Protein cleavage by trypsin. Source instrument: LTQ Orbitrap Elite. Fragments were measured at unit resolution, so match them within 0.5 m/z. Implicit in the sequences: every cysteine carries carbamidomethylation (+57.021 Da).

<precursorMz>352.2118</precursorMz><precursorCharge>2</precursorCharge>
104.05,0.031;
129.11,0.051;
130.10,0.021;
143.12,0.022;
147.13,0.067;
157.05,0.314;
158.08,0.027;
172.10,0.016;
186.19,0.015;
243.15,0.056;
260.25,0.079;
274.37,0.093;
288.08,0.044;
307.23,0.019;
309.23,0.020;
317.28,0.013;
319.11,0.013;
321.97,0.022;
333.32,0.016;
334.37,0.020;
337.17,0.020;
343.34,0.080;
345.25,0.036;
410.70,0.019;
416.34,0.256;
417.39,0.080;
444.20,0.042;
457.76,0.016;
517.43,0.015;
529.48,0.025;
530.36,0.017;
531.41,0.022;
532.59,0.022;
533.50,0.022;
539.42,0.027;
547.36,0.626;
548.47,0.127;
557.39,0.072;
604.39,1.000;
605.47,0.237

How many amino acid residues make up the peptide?
Peptide length = 7 residues.

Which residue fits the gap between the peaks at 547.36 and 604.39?
The gap is 57.03, which matches glycine (G), residue mass 57.02.

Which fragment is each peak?
147.13 = y1 +K, 416.34 = y4 +GVL, 547.36 = y5 +M, 274.37 = y5(2+), 604.39 = y6 +G, 157.05 = b2 +VG, 288.08 = b3 +M, 345.25 = b4 +G, 444.20 = b5 +V, 557.39 = b6 +L, 243.15 = y2-NH3, 539.42 = b6-H2O, 343.34 = precursor-H2O(2+), 104.05 = M immonium, 417.39 = y4 iso1, 548.47 = y5 iso1, 605.47 = y6 iso1

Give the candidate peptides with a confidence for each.
1. VGMGVLK | 99%